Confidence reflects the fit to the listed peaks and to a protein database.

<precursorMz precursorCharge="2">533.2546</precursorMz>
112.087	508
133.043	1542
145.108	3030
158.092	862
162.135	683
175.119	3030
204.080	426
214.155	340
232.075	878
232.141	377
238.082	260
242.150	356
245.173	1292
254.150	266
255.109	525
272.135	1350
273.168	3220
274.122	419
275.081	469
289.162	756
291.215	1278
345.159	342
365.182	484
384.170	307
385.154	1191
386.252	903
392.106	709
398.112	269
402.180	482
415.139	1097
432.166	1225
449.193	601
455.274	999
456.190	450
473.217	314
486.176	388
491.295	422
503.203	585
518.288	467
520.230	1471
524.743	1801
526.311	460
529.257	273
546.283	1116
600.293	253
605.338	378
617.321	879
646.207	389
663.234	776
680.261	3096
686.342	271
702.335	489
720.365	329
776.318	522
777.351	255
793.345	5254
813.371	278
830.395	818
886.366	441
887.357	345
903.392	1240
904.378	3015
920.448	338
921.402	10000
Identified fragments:
* 175.119 = y1 +R
* 289.162 = y2 +N
* 449.193 = y3 +C[+57.0215]
* 520.230 = y4 +A
* 680.261 = y5 +C[+57.0215]
* 793.345 = y6 +L
* 273.168 = b1 +[+144.1021]-Q
* 386.252 = b2 +L
* 546.283 = b3 +C[+57.0215]
* 617.321 = b4 +A
* 777.351 = b5 +C[+57.0215]
* 158.092 = y1-NH3
* 272.135 = y2-NH3
* 432.166 = y3-NH3
* 503.203 = y4-NH3
* 663.234 = y5-NH3
* 776.318 = y6-NH3
* 529.257 = b3-NH3
* 600.293 = b4-NH3
* 245.173 = a1
* 518.288 = a3
* 524.743 = prec-NH3++
* 204.080 = int. C[+57.0215]A-CO
* 232.075 = int. C[+57.0215]A
* 274.122 = int. LC[+57.0215]
* 275.081 = int. C[+57.0215]N
* 345.159 = int. LC[+57.0215]A
* 392.106 = int. C[+57.0215]AC[+57.0215]
* 112.087 = imm R-NH3
* 133.043 = imm C(cam)
* 145.108 = whole tag
Best hit: [+144.1021]-QLC[+57.0215]AC[+57.0215]NR (confidence 99%)
Molecular formula: C38[13C]3H72N15[15N]O13S2; Error: -2.9 ppm; Intensity explained: 57%; Stretches of unproven order: none

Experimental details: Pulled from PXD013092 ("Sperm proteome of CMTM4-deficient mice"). The sample material stems from Mus musculus. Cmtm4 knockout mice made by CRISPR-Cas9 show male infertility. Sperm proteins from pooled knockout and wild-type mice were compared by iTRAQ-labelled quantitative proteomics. Experimental condition: material: sperm; itraq mix: Cmtm4 knockout and wild type. The protease here was trypsin. Acquisition was done on Q Exactive.